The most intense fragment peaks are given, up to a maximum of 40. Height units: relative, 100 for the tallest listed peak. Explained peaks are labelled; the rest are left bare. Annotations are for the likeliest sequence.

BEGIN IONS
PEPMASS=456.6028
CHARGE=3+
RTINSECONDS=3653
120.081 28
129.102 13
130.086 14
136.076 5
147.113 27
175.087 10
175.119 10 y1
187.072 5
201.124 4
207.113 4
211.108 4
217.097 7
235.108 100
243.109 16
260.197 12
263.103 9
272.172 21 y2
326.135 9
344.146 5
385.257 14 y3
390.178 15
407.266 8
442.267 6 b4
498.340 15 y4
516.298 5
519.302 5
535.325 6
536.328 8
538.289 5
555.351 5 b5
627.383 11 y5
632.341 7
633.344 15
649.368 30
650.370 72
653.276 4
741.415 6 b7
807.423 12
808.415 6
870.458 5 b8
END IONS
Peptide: KIEAIGEELLPR
Probability: 99%
Chemical formula: C61H106N16O19; Calculated monoisotopic mass: 1366.7820 Da; Error: +3.3 ppm; Explained intensity: 16%; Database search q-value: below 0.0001; Neutral mass: 1366.787 Da

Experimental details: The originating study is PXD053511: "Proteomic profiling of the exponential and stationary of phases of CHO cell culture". Species of origin: Cricetulus griseus. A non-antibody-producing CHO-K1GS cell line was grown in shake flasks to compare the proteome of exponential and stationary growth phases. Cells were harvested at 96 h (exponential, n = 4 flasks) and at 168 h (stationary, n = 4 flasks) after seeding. Sample details: strain: CHO-K1GS (non-antibody producing); material: cell pellet; medium: CD FortiCHO with 4 mM L-glutamine; treatment: cycloheximide before harvest; dose: 100 µg/ml for 5 min; time: 96 h (exponential phase). The peptides come from proteins digested with trypsin. Run on Orbitrap Eclipse, fragmented with HCD.